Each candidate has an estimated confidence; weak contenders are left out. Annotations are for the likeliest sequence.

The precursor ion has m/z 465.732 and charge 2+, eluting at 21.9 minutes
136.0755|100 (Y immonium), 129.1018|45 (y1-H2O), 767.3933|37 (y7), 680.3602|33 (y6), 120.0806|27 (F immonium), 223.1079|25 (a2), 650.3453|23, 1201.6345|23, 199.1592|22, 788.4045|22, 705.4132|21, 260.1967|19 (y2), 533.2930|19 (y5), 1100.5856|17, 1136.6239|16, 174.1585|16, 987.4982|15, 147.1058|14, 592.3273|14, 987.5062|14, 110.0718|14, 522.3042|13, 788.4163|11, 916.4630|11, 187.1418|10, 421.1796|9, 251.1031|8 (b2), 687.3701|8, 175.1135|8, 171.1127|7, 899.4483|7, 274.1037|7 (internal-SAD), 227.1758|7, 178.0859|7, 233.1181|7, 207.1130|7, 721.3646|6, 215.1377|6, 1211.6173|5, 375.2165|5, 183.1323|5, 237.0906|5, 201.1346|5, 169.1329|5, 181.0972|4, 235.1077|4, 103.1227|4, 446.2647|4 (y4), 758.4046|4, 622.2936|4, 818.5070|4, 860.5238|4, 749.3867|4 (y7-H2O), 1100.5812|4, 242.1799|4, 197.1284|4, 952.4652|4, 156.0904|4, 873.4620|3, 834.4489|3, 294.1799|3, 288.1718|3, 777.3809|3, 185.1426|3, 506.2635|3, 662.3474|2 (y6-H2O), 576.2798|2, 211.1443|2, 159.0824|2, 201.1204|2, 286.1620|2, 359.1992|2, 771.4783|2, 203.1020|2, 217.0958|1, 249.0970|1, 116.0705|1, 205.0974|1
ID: YSFSADLK (99%)
Modified residues: none; Chemical formula: C43H63N9O14; Theoretical neutral mass: 929.4494 Da; Backbone bonds with an ion: 5 of 7; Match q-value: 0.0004; Observed mass: 929.449 Da; Order taken from the database: A5-D6, L7-K8

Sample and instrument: Proteolysis was carried out with trypsin.